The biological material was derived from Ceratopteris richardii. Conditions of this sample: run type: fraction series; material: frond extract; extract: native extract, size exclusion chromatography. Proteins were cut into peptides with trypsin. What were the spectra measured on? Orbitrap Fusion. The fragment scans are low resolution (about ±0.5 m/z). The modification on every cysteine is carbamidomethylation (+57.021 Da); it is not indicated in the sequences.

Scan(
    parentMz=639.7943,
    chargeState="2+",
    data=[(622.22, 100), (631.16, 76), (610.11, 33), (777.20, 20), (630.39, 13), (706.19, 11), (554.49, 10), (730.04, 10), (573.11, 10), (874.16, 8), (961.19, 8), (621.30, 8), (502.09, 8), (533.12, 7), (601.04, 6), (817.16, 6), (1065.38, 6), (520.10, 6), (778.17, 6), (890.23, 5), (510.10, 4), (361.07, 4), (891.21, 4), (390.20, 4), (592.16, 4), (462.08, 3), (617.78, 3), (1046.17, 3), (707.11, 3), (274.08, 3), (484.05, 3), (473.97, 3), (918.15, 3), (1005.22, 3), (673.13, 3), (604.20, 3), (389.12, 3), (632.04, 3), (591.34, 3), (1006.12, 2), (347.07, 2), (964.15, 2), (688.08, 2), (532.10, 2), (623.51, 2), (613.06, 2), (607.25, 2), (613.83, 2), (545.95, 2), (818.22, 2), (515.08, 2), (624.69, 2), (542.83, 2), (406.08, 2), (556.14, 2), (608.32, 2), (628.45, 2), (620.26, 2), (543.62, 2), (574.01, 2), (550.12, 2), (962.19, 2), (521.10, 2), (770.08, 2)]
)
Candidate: DSADLADETSVR
P(correct): 0.99
Competing matches: none found
Modifications: none
Precursor mass error: +0.4 ppm
Share of listed intensity explained: 21%
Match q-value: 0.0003
From protein: aspartyl aminopeptidase (KP509_02G090200, A0A8T2V8I4)
Species: Ceratopteris richardii
Neutral mass: 1277.574 Da
Interpreted peaks: 274.08 y2; 462.08 y4; 706.19 y6; 777.20 y7; 502.09 b5; 573.11 b6; 688.08 b7; 817.16 b8; 918.15 b9; 1005.22 b10; 484.05 b5-H2O; 630.39 precursor-H2O++; 574.01 b6 iso1; 707.11 y6 iso1; 778.17 y7 iso1; 818.22 b8 iso1